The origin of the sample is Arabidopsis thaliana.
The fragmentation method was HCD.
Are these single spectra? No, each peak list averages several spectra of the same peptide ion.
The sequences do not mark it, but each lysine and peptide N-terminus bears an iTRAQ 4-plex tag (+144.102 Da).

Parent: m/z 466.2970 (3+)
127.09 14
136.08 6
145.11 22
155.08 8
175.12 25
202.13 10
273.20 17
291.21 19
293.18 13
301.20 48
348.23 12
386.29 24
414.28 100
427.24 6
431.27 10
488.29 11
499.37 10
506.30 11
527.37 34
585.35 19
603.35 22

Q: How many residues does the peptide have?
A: 12 residues.

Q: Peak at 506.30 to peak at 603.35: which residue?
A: The residue matching the gap of 97.05 is proline (P), residue mass 97.05.

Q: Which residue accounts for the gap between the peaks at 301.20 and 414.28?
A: A difference of 113.08 is observed; it matches leucine or isoleucine (L/I), residue mass 113.08.

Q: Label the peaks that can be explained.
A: 414.28 b3+ | 301.20 b2+ | 527.37 b4+ | 386.29 a3+ | 145.11 cleaved tag | 603.35 y5+ | 291.21 y1+ | 585.35 y5-H2O+ | 273.20 a2+ | 127.09 internal GP-CO | 293.18 y5-H2O++ | 348.23 y2+ | 488.29 y4-H2O+ | 506.30 y4+ | 202.13 b1+ | 431.27 y3-H2O+ | 499.37 a4+ | 155.08 internal GP | 427.24 y8-NH3++

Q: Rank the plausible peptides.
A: GVLLIGPPGTGK - confident

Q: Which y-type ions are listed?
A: y1, y2, y4 and y5.

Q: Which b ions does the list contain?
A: b1, b2, b3 and b4.